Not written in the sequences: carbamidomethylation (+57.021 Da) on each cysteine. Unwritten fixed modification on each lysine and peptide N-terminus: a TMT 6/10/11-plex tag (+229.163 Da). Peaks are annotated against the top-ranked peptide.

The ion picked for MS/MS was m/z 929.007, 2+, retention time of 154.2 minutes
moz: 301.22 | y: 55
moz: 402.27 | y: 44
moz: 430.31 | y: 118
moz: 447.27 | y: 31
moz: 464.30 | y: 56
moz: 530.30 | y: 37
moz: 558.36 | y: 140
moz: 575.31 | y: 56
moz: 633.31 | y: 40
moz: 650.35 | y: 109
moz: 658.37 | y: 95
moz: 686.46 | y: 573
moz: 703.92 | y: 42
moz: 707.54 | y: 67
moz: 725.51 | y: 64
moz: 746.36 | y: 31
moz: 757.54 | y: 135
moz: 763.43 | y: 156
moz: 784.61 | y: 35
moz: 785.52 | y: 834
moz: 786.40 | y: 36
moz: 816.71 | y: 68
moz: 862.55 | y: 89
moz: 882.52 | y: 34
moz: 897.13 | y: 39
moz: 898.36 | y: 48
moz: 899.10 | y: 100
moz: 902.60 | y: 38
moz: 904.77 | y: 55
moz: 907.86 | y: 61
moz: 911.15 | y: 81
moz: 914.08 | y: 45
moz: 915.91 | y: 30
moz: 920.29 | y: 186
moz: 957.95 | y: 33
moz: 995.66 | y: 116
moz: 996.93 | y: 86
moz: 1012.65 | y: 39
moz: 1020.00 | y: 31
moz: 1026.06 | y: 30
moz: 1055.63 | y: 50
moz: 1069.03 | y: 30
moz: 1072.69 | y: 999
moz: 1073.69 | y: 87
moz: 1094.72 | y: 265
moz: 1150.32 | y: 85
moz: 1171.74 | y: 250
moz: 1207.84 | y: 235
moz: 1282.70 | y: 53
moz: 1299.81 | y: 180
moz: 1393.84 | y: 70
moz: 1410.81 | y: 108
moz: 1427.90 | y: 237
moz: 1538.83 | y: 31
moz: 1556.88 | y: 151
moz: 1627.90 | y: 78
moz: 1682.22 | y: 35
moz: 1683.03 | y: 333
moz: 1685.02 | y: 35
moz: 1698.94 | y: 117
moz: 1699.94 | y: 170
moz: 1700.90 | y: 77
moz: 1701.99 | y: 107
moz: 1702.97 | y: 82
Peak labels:
464.30: y(4)
650.35: y(5) +W
763.43: y(6) +L
862.55: y(7) +V
1072.69: y(9) +PL
1171.74: y(10) +V
1299.81: y(11) +Q
1427.90: y(12) +Q
1556.88: y(13) +E
301.22: b(1) +A
430.31: b(2) +E
558.36: b(3) +Q
686.46: b(4) +Q
785.52: b(5) +V
882.52: b(6) +P
995.66: b(7) +L
1094.72: b(8) +V
1207.84: b(9) +L
1393.84: b(10) +W
1683.03: b(13) +SSD
447.27: y(4)-NH3
633.31: y(5)-NH3
746.36: y(6)-NH3
1055.63: y(9)-NH3
1282.70: y(11)-NH3
1410.81: y(12)-NH3
1538.83: y(13)-H2O
402.27: a(2)
530.30: a(3)
658.37: a(4)
757.54: a(5)
920.29: prec-H2O^2
786.40: b(5) isotope
1073.69: y(9) isotope
Proposed sequence: AEQQVPLVLWSSDR
Chance of being right: 0.99
PTMs: only the fixed ones
Formula: C80[13C]4H134N21[15N]O25
Theoretical neutral mass: 1855.9995 Da
Share of listed intensity explained: 76%
Backbone bonds with an ion: 11 of 13
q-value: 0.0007
Measured neutral mass: 1855.999 Da

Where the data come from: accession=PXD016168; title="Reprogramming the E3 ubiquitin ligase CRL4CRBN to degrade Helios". Sample: Homo sapiens. Urea lysis, reduction/alkylation, methanol/chloroform precipitation, LysC/trypsin digestion, TMT 11-plex labelling, high-pH reversed-phase fractionation into 24 pooled fractions; nanoLC 190 min gradient on Orbitrap Fusion Lumos. Recorded for this sample: run type: fraction series; strain: Jurkat; material: cells; health: T-cell acute lymphoblastic leukemia cell line; time: 4 hours; tmt channels: vehicle (DMSO) x3, ALV1 1 µM, ALV2 1 µM; fraction: 13. The protease here was trypsin. Recorded with CID fragmentation (instrument: Orbitrap Fusion Lumos). The fragment scans are low resolution (about ±0.5 m/z).